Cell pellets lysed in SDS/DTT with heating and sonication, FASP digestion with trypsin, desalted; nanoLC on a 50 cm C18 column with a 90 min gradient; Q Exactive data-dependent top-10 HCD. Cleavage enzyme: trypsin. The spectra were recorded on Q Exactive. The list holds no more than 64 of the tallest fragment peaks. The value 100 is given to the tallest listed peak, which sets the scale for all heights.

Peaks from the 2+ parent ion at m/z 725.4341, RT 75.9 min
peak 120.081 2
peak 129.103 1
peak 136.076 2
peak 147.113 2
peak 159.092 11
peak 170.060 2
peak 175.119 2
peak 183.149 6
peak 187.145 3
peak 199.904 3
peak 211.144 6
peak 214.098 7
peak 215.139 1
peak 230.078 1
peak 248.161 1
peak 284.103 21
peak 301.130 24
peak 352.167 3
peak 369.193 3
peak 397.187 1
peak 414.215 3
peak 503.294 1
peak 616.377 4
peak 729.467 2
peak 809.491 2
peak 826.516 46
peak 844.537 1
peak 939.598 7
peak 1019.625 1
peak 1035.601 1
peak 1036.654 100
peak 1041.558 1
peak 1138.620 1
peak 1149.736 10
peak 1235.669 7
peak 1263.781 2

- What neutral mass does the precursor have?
  (m/z − 1.00728) × 2 = 1448.854 Da.

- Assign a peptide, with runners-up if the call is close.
  WNLPLPIINTIR [confident, 99%]

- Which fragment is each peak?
  * 159.092 = immonium W
* 175.119 = y1
* 183.149 = internal LP-CO
* 187.145 = internal TI-CO
* 211.144 = internal LP
* 215.139 = internal TI
* 284.103 = b2-NH3
* 301.130 = b2
* 397.187 = b3-NH3
* 414.215 = b3
* 503.294 = y4
* 616.377 = y5
* 729.467 = y6
* 809.491 = y7-NH3
* 826.516 = y7
* 939.598 = y8
* 1019.625 = y9-NH3
* 1036.654 = y9
* 1149.736 = y10
* 1263.781 = y11

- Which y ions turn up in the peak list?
  y1, y4, y5, y6, y7, y8, y9, y10 and y11.

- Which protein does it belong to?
  HDOD domain-containing protein (FUT82_03620, A0AAE6IS41, Treponema phagedenis), residues 415 to 426 (other genes whose proteins hold it: 1).

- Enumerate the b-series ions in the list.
  b2 and b3.